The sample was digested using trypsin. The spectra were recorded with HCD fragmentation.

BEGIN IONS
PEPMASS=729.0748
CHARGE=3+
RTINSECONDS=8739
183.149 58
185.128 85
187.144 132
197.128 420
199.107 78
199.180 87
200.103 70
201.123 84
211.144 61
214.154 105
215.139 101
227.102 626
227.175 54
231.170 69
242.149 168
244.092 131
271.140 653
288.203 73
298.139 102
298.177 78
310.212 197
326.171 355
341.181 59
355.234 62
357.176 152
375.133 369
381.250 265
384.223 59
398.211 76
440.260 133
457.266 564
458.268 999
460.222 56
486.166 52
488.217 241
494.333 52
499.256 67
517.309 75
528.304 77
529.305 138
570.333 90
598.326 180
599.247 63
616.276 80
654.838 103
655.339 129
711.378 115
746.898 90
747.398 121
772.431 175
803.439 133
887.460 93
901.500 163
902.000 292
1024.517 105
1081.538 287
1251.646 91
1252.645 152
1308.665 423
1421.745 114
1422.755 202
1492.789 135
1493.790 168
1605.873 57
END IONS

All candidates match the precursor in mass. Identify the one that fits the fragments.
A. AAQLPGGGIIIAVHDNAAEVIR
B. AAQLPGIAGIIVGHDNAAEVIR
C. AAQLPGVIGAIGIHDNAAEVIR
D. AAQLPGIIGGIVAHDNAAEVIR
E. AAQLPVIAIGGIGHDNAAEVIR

Choice E (AAQLPVIAIGGIGHDNAAEVIR). Series b and y, matched ions: 7 for A, 8 for B, 7 for C, 9 for D and 17 for E.

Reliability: very strong
Fragment matches: 242.149 -> internal AIG | 271.140 -> b3 | 288.203 -> y2 | 310.212 -> internal LPV | 355.234 -> internal IAIG | 381.250 -> internal PVIA | 384.223 -> b4 | 494.333 -> internal PVIAI | 654.838 -> y13(2+) | 655.339 -> y13(2+) M+1 | 711.378 -> y14(2+) | 746.898 -> y15(2+) | 747.398 -> y15(2+) M+1 | 772.431 -> y7 | 803.439 -> y16(2+) | 887.460 -> y8 | 901.500 -> y18(2+) | 902.000 -> y18(2+) M+1 | 1024.517 -> y9 | 1081.538 -> y10 | 1251.646 -> y12 | 1308.665 -> y13 | 1421.745 -> y14 | 1492.789 -> y15 | 1493.790 -> y15 M+1 | 1605.873 -> y16